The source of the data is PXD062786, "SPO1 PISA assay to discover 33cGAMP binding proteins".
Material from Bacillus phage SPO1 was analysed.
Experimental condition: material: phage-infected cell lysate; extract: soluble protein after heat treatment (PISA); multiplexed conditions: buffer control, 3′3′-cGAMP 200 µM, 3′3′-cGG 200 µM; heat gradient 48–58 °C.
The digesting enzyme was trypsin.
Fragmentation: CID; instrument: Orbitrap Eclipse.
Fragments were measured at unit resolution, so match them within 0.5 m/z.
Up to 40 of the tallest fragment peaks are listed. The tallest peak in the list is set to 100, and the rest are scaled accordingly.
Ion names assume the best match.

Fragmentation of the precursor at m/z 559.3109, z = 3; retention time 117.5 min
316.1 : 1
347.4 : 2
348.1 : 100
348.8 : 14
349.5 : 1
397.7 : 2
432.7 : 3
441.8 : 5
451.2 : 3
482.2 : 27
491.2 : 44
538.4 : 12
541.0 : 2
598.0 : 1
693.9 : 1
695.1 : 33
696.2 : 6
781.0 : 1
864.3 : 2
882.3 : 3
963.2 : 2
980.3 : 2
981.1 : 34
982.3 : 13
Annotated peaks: y1 (451.2) | y2 (598.0) | y3 (695.1) | y3++ (348.1) | y4++ (397.7) | b5 (882.3) | b5++ (441.8) | b6 (981.1) | b6++ (491.2) | b5-H2O++ (432.7) | b6-H2O (963.2) | b6-H2O++ (482.2) | y3 iso1 (696.2) | b6 iso1 (982.3)
Likeliest peptide: [+304.2071]-DVFDTVPM[+15.9949]K[+304.2071] - very strong, 99%
PTMs: a TMTpro tag on the N-terminus, oxidation on M8 and a TMTpro tag on K9
Molecular formula: C63[13C]14H124N12[15N]4O22S
Theoretical neutral mass: 1674.9148 Da
Share of listed intensity explained: 88%
Cleavages seen: 4 of 8
Order taken from the database: D1-T5